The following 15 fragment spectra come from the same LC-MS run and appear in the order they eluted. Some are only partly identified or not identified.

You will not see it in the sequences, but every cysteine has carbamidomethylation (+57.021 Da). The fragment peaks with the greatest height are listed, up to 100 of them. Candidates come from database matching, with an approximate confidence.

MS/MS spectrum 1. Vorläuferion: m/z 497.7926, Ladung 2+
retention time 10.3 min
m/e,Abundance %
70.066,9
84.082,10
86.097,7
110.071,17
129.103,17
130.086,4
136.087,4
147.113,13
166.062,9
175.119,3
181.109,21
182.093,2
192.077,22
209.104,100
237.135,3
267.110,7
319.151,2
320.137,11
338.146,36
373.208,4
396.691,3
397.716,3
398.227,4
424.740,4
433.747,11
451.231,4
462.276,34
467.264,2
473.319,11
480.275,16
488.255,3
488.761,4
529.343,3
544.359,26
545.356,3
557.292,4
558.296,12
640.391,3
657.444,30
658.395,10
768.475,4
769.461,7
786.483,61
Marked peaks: 147.113 is y1; 473.319 is y4; 544.359 is y5; 657.444 is y6; 786.483 is y7; 462.276 is y8++; 209.104 is b2; 338.146 is b3; 451.231 is b4; 424.740 is b8++; 129.103 is y1-H2O; 130.086 is y1-NH3; 768.475 is y7-H2O; 769.461 is y7-NH3; 320.137 is b3-H2O; 181.109 is a2; 267.110 is HE internal; 84.082 is immonium K-NH3; 86.097 is immonium L/I; 110.071 is immonium H
Proposed peptide: AHEIAGLRK [fairly high]
PTMs: none
Theoretical neutral mass: 993.5720 Da
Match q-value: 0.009
Measured neutral mass: 993.571 Da
Residues whose order the peaks leave open: G6-R8

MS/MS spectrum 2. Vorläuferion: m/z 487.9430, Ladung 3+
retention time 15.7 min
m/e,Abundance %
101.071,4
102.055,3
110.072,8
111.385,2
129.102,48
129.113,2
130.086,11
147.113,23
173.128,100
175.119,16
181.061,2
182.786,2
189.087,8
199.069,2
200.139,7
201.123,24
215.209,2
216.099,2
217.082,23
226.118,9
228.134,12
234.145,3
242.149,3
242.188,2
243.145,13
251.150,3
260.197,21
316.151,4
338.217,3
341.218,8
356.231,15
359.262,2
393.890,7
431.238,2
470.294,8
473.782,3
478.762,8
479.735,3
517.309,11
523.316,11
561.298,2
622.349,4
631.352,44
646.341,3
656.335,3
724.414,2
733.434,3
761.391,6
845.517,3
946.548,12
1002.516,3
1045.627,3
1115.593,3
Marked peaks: 147.113 is y1; 260.197 is y2; 359.262 is y3; 845.517 is y7; 946.548 is y8; 473.782 is y8++; 1045.627 is y9; 523.316 is y9++; 631.352 is y11++; 201.123 is b2; 129.102 is y1-H2O; 130.086 is y1-NH3; 242.188 is y2-H2O; 622.349 is y11-H2O++; 173.128 is a2; 189.087 is SE-CO internal; 199.069 is SE-H2O internal; 217.082 is SE internal; 316.151 is VSE internal; 102.055 is immonium E
Proposed peptide: TVSEVTDDKKVIK [fairly high]
PTMs: none
Theoretical neutral mass: 1460.8086 Da
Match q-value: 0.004
Measured neutral mass: 1460.807 Da
Residues whose order the peaks leave open: T1-V2, S3-E4, D7-K10

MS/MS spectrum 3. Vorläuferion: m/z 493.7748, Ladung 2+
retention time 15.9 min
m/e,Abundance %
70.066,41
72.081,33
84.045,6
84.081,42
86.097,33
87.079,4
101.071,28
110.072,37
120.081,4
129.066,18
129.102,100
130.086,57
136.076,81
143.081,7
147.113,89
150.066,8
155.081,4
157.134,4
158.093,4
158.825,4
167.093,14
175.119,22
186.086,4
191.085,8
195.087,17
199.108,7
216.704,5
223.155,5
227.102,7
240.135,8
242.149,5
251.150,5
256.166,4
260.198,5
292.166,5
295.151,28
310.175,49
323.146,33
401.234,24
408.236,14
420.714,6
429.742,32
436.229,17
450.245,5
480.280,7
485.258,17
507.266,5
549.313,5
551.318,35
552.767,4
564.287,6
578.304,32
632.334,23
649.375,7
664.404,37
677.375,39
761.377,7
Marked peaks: 147.113 is y1; 310.175 is y2; 551.318 is y4; 429.742 is y7++; 242.149 is b2; 436.229 is b4; 549.313 is b5; 677.375 is b6; 129.102 is y1-H2O; 130.086 is y1-NH3; 292.166 is y2-H2O; 101.071 is a1; 408.236 is a4; 649.375 is a6; 485.258 is prec-NH3++; 167.093 is HG-CO internal; 195.087 is HG internal; 223.155 is LH-CO internal; 251.150 is LH internal; 84.045 is immonium Q-NH3; 84.081 is immonium K-NH3; 86.097 is immonium L/I; 110.072 is immonium H; 136.076 is immonium Y
Proposed peptide: QLHGLQYK [medium]
Measured neutral mass: 985.535 Da

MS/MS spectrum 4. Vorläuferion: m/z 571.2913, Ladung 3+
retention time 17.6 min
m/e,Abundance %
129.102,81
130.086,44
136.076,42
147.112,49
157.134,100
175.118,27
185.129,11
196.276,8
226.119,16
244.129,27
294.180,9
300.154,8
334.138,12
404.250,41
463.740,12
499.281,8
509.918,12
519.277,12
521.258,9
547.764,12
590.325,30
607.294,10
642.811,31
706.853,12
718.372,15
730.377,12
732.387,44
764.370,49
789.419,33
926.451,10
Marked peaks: 147.112 is y1; 404.250 is y4; 519.277 is y5; 732.387 is y7; 463.740 is y9++; 521.258 is y10++; 607.294 is y12++; 642.811 is y13++; 706.853 is y14++; 764.370 is y15++; 509.918 is y15+++; 185.129 is b2; 300.154 is b3; 499.281 is b5; 547.764 is b11++; 129.102 is y1-H2O; 130.086 is y1-NH3; 157.134 is a2; 244.129 is DK internal
Proposed peptide: ALDKATADGHNVDSGLK [high]
PTMs: none
Theoretical neutral mass: 1710.8537 Da
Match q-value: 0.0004
Measured neutral mass: 1710.852 Da
Residues whose order the peaks leave open: A1-L2, T6-A7, G9-H10, S14-L16

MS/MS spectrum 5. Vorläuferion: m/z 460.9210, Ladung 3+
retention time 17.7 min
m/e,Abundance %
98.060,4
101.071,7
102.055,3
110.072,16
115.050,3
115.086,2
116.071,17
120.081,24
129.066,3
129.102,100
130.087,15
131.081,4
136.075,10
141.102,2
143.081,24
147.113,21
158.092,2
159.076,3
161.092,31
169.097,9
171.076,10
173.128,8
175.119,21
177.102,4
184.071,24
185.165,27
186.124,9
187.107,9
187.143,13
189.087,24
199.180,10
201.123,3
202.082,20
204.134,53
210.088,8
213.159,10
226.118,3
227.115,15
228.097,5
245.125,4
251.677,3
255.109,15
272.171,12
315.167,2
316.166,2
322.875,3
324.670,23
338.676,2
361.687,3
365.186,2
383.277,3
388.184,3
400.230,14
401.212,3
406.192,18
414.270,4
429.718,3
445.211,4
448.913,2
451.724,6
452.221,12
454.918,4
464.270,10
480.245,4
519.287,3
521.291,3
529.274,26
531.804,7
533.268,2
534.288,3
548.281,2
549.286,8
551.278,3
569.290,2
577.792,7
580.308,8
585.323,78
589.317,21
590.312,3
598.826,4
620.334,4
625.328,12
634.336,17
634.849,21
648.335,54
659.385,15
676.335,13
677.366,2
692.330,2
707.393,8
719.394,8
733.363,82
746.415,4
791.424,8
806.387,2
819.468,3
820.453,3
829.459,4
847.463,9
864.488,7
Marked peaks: 147.113 is y1; 204.134 is y2; 406.192 is y4; 534.288 is y5; 361.687 is y7++; 577.792 is y10++; 634.336 is y11++; 383.277 is b3; 659.385 is b5; 847.463 is b7; 531.804 is b9++; 589.317 is b10++; 129.102 is y1-H2O; 130.087 is y1-NH3; 186.124 is y2-H2O; 187.107 is y2-NH3; 388.184 is y4-H2O; 625.328 is y11-H2O++; 829.459 is b7-H2O; 580.308 is b10-H2O++; 199.180 is a2; 819.468 is a7; 454.918 is prec-H2O+++; 102.055 is immonium E; 120.081 is immonium F
Proposed peptide: LLRFETSKSDGK [high]
PTMs: none
Theoretical neutral mass: 1379.7409 Da
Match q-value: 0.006
Measured neutral mass: 1379.741 Da
Residues whose order the peaks leave open: F4-E5, T6-S7

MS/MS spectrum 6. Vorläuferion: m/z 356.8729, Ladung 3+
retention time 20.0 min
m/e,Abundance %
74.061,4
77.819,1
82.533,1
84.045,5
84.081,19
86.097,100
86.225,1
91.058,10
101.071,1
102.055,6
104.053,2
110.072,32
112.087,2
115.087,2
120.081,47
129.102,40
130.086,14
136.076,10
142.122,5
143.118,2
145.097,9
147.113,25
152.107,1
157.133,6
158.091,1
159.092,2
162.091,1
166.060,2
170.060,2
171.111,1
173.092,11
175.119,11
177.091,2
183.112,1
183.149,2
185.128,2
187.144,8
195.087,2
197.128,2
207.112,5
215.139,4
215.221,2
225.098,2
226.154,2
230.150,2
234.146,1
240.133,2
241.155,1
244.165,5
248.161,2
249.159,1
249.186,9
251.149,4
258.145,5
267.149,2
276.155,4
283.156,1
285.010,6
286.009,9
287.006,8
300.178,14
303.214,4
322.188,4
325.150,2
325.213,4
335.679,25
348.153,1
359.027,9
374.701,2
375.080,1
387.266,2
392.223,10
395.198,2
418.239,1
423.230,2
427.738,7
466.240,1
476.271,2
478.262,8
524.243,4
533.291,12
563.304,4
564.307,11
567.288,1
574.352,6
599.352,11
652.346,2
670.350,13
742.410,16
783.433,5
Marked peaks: 147.113 is y1; 74.061 is y1++; 276.155 is y2; 476.271 is y4; 533.291 is y5; 267.149 is y5++; 670.350 is y6; 335.679 is y6++; 783.433 is y7; 392.223 is y7++; 427.738 is y8++; 478.262 is y9++; 215.139 is b2; 129.102 is y1-H2O; 130.086 is y1-NH3; 258.145 is y2-H2O; 652.346 is y6-H2O; 197.128 is b2-H2O; 187.144 is a2; 145.097 is TA-CO internal; 157.133 is AL-CO internal; 173.092 is TA internal; 185.128 is AL internal; 195.087 is HG internal; 251.149 is LH internal; 322.188 is ALH internal; 84.045 is immonium E-H2O; 84.081 is immonium K-NH3; 86.097 is immonium L/I; 102.055 is immonium E; 110.072 is immonium H
Proposed peptide: LTALHGSIEK [high]
PTMs: none
Theoretical neutral mass: 1067.5975 Da
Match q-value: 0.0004
Measured neutral mass: 1067.597 Da
Residues whose order the peaks leave open: S7-I8

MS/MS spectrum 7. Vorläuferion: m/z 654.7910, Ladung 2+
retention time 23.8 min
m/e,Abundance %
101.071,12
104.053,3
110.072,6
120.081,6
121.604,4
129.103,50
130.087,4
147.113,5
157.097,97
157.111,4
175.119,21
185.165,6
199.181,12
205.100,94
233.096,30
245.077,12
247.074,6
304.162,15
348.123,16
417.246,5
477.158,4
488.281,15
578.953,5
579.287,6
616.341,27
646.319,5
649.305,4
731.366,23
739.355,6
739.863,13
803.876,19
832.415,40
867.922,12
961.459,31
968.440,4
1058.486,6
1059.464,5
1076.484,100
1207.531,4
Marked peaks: 175.119 is y1; 304.162 is y2; 417.246 is y3; 488.281 is y4; 616.341 is y5; 731.366 is y6; 832.415 is y7; 961.459 is y8; 1076.484 is y9; 1207.531 is y10; 233.096 is b2; 348.123 is b3; 1059.464 is y9-NH3; 205.100 is a2; 245.077 is DE internal; 247.074 is MD internal; 101.071 is immonium Q; 104.053 is immonium M
Proposed peptide: TMDETDQAIER [high]
PTMs: none
Theoretical neutral mass: 1307.5663 Da
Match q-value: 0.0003
Measured neutral mass: 1307.567 Da
Residues whose order the peaks leave open: none

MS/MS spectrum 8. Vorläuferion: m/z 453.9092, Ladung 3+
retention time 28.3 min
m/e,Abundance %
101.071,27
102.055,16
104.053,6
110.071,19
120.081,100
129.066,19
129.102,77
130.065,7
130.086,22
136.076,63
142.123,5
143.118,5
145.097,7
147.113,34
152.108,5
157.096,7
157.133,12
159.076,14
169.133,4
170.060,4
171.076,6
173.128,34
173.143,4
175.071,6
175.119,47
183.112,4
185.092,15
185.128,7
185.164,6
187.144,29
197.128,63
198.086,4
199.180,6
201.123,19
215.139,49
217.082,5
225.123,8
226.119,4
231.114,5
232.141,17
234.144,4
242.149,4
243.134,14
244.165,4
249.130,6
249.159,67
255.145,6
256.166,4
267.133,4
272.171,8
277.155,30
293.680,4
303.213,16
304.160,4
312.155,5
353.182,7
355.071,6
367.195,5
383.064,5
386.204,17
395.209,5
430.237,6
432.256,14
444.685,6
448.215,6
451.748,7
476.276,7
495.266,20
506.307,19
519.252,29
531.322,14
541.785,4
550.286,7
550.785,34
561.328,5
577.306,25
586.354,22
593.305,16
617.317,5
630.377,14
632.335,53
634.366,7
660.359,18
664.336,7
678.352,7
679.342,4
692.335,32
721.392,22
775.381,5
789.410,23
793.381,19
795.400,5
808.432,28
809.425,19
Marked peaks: 175.119 is y1; 303.213 is y2; 152.108 is y2++; 432.256 is y3; 531.322 is y4; 660.359 is y5; 789.410 is y6; 395.209 is y6++; 451.748 is y7++; 495.266 is y8++; 243.134 is b2; 593.305 is b10++; 386.204 is y6-H2O++; 550.286 is y9-H2O++; 550.785 is y9-NH3++; 225.123 is b2-H2O; 353.182 is b3-H2O; 102.055 is a1; 215.139 is a2; 101.071 is immonium Q
Proposed peptide: EIQSLEEVEKR [fairly high]
PTMs: none
Theoretical neutral mass: 1358.7042 Da
Measured neutral mass: 1358.706 Da
Residues whose order the peaks leave open: E1-I2

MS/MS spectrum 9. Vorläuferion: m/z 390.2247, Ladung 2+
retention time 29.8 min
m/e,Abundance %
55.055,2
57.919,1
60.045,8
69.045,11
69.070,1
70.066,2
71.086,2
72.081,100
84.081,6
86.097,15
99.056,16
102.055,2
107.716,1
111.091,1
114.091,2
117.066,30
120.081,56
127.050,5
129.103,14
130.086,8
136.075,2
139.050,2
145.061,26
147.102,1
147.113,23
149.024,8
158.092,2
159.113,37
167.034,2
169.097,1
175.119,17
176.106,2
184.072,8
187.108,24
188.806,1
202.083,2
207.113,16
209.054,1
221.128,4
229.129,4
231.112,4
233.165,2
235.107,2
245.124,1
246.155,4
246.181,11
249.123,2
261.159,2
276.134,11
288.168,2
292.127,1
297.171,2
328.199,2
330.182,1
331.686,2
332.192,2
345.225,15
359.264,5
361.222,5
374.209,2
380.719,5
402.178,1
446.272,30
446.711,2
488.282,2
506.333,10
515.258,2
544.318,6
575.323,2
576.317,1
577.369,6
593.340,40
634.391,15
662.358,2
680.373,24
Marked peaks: 175.119 is y1; 246.155 is y2; 345.225 is y3; 446.272 is y4; 593.340 is y5; 297.171 is y5++; 680.373 is y6; 187.108 is b2; 158.092 is y1-NH3; 229.129 is y2-NH3; 328.199 is y3-NH3; 576.317 is y5-NH3; 288.168 is y5-H2O++; 662.358 is y6-H2O; 331.686 is y6-H2O++; 169.097 is b2-H2O; 159.113 is a2; 207.113 is SF-CO internal; 221.128 is FT-CO internal; 231.112 is FT-H2O internal; 235.107 is SF internal; 249.123 is FT internal; 60.045 is immonium S; 72.081 is immonium V; 120.081 is immonium F
Proposed peptide: VSFTVAR [fairly high]
PTMs: none
Theoretical neutral mass: 778.4337 Da
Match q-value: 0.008
Measured neutral mass: 778.435 Da
Residues whose order the peaks leave open: none

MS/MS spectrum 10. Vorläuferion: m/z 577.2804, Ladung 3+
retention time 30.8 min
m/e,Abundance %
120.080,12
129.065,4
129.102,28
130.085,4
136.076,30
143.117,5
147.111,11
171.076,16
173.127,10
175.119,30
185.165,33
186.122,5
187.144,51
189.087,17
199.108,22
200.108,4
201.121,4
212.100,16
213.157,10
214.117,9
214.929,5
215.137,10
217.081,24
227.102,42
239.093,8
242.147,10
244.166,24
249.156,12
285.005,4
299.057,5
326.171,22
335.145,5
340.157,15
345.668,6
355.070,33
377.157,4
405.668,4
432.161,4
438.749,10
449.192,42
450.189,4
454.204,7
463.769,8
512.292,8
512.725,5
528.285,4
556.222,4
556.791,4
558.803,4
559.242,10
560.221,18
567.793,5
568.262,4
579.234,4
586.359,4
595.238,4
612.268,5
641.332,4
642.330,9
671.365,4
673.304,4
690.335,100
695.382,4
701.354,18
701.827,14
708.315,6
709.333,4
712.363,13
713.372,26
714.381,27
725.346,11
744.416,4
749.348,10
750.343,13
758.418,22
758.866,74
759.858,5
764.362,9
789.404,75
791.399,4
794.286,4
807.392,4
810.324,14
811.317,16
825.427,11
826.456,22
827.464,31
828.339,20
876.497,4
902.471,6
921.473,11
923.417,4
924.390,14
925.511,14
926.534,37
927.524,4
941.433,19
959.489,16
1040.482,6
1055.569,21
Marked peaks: 175.119 is y1; 335.145 is y2; 449.192 is y3; 690.335 is y5; 345.668 is y5++; 789.404 is y6; 902.471 is y7; 217.081 is b2; 828.339 is b8; 941.433 is b9; 1040.482 is b10; 432.161 is y3-NH3; 559.242 is y4-H2O; 560.221 is y4-NH3; 673.304 is y5-NH3; 810.324 is b8-H2O; 811.317 is b8-NH3; 923.417 is b9-H2O; 924.390 is b9-NH3; 189.087 is a2; 454.204 is PNQN internal; 612.268 is PNQNTG internal
Proposed peptide: TDPNQNTGIVIQNCR [high]
PTMs: only the fixed ones
Theoretical neutral mass: 1728.8213 Da
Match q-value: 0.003
Measured neutral mass: 1728.819 Da
Residues whose order the peaks leave open: T1-D2, P3-G8, I11-Q12

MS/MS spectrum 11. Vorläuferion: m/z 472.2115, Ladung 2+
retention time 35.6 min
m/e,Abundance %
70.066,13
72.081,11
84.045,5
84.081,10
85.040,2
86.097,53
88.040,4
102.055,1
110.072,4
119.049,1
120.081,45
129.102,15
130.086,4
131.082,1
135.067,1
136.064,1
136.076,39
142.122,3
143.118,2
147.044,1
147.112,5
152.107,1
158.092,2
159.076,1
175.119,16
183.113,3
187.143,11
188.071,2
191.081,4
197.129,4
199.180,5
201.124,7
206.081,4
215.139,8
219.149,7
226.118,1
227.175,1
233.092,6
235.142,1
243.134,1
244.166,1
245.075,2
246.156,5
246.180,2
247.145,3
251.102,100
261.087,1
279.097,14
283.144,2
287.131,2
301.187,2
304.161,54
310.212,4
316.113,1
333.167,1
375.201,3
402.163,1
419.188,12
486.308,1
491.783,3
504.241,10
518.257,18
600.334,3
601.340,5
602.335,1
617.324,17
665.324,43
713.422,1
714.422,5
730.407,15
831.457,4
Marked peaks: 175.119 is y1; 304.161 is y2; 419.188 is y3; 518.257 is y4; 665.324 is y5; 333.167 is y5++; 279.097 is b2; 158.092 is y1-NH3; 287.131 is y2-NH3; 402.163 is y3-NH3; 261.087 is b2-H2O; 88.040 is a1; 251.102 is a2; 219.149 is FV-CO internal; 245.075 is DE internal; 247.145 is FV internal; 72.081 is immonium V; 84.045 is immonium E-H2O; 102.055 is immonium E; 120.081 is immonium F; 136.076 is immonium Y
Proposed peptide: DYFVDER [medium]
Measured neutral mass: 942.408 Da

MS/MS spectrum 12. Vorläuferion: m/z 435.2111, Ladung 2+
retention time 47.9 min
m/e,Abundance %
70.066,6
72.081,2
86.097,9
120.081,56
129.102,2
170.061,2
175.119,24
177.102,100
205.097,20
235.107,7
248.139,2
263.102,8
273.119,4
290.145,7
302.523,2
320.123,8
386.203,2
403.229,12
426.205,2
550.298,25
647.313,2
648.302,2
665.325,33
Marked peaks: 175.119 is y1; 290.145 is y2; 403.229 is y3; 550.298 is y4; 665.325 is y5; 205.097 is b2; 320.123 is b3; 273.119 is y2-NH3; 386.203 is y3-NH3; 647.313 is y5-H2O; 648.302 is y5-NH3; 177.102 is a2; 426.205 is prec-H2O++; 235.107 is FD-CO internal; 263.102 is FD internal; 86.097 is immonium L/I; 120.081 is immonium F
Proposed peptide: GFDFIDR [fairly high]
PTMs: none
Theoretical neutral mass: 868.4079 Da
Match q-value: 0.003
Measured neutral mass: 868.408 Da
Residues whose order the peaks leave open: G1-F2

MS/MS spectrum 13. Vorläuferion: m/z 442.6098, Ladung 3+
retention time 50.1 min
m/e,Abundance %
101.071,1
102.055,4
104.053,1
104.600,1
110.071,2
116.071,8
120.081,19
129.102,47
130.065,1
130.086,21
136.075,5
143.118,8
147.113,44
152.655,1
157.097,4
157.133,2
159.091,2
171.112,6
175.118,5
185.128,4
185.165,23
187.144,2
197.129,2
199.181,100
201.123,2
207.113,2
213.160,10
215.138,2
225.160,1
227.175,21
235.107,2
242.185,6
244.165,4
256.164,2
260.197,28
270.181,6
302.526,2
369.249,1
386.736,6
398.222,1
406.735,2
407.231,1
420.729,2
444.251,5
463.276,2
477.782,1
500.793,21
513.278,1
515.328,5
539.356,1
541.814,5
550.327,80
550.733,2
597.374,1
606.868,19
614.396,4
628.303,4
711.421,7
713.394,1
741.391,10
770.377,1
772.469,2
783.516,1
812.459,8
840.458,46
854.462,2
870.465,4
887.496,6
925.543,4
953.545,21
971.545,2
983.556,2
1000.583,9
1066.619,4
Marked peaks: 147.113 is y1; 260.197 is y2; 772.469 is y6; 386.736 is y6++; 887.496 is y7; 444.251 is y7++; 1000.583 is y8; 500.793 is y8++; 550.327 is y9++; 606.868 is y10++; 227.175 is b2; 1066.619 is b9; 129.102 is y1-H2O; 130.086 is y1-NH3; 242.185 is y2-H2O; 870.465 is y7-NH3; 983.556 is y8-NH3; 541.814 is y9-NH3++; 199.181 is a2; 185.165 is IV-CO internal; 213.160 is IV internal; 513.278 is RLNE internal; 102.055 is immonium E
Proposed peptide: LIVLDRLNELK [high]
PTMs: none
Theoretical neutral mass: 1324.8078 Da
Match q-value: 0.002
Measured neutral mass: 1324.808 Da
Residues whose order the peaks leave open: R6-E9

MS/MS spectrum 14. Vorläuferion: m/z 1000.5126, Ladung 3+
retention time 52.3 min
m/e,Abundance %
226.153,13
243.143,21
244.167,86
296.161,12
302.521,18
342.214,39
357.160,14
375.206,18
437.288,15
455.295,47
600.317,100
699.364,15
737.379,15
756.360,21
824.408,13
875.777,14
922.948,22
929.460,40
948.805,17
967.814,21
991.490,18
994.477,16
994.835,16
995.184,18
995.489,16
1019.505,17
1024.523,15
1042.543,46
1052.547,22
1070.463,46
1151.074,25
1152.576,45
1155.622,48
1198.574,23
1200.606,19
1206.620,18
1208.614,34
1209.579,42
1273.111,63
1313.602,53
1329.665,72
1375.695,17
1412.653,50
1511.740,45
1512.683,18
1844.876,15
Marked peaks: 244.167 is y2; 375.206 is y3; 600.317 is y5; 737.379 is y6; 824.408 is y7; 1070.463 is y9; 1198.574 is y10; 1313.602 is y11; 1412.653 is y12; 1511.740 is y13; 756.360 is y13++; 1844.876 is y16; 922.948 is y16++; 1151.074 is y20++; 1208.614 is y21++; 1273.111 is y22++; 1329.665 is y23++; 342.214 is b4; 455.295 is b5; 699.364 is b7; 929.460 is b9; 1042.543 is b10; 1155.622 is b11; 1375.695 is b13; 1200.606 is b22++; 226.153 is y2-H2O; 437.288 is b5-H2O; 1024.523 is b10-H2O; 994.835 is prec-NH3+++; 243.143 is GGK internal; 357.160 is PQM internal
Proposed peptide: VGGKLEDTELIYGIVVDKDMSHPQMPK [high]
PTMs: none
Theoretical neutral mass: 2998.5144 Da
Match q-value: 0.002
Measured neutral mass: 2998.516 Da
Residues whose order the peaks leave open: V1-K4, T8-E9, Y12-G13, D19-M20, P23-Q24, P26-K27

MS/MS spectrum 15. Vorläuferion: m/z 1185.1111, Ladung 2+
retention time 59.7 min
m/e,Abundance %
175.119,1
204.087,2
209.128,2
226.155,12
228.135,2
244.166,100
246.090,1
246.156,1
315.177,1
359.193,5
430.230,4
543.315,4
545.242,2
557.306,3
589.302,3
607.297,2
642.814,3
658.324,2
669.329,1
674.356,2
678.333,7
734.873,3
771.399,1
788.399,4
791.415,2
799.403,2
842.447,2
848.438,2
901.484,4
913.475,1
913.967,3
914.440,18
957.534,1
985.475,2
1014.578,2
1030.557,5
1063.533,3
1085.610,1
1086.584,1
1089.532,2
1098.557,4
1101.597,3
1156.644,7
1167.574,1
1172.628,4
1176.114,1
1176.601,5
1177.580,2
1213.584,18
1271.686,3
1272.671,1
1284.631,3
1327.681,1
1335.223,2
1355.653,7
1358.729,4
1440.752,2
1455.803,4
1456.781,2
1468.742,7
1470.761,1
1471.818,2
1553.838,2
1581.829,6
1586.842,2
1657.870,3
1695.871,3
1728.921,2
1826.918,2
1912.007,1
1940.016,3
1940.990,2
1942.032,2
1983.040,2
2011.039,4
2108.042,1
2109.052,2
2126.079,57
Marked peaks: 244.166 is y2; 359.193 is y3; 430.230 is y4; 543.315 is y5; 674.356 is y6; 788.399 is y7; 901.484 is y8; 1014.578 is y9; 1085.610 is y10; 1156.644 is y11; 1455.803 is y14; 315.177 is b3; 557.306 is b5; 799.403 is b7; 914.440 is b8; 985.475 is b9; 1098.557 is b10; 1213.584 is b11; 607.297 is b11++; 1284.631 is b12; 642.814 is b12++; 1355.653 is b13; 678.333 is b13++; 1468.742 is b14; 734.873 is b14++; 1581.829 is b15; 791.415 is b15++; 1695.871 is b16; 848.438 is b16++; 1826.918 is b17; 913.967 is b17++; 1940.016 is b18; 2011.039 is b19; 2126.079 is b20; 1063.533 is b20++; 226.155 is y2-H2O; 669.329 is b13-H2O++; 2108.042 is b20-H2O; 2109.052 is b20-NH3; 1440.752 is a14; 1553.838 is a15; 1912.007 is a18; 1983.040 is a19; 1176.114 is prec-H2O++; 1176.601 is prec-NH3++; 228.135 is IN internal; 246.090 is NM internal
Proposed peptide: ASRLENQDAIDAAIINMLADPK [high]
PTMs: none
Theoretical neutral mass: 2368.2057 Da
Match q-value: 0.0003
Measured neutral mass: 2368.208 Da
Residues whose order the peaks leave open: A1-R3, L4-E5, N6-Q7, P21-K22

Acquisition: The peptides come from proteins digested with trypsin. The experiment used Q Exactive HF as its mass spectrometer.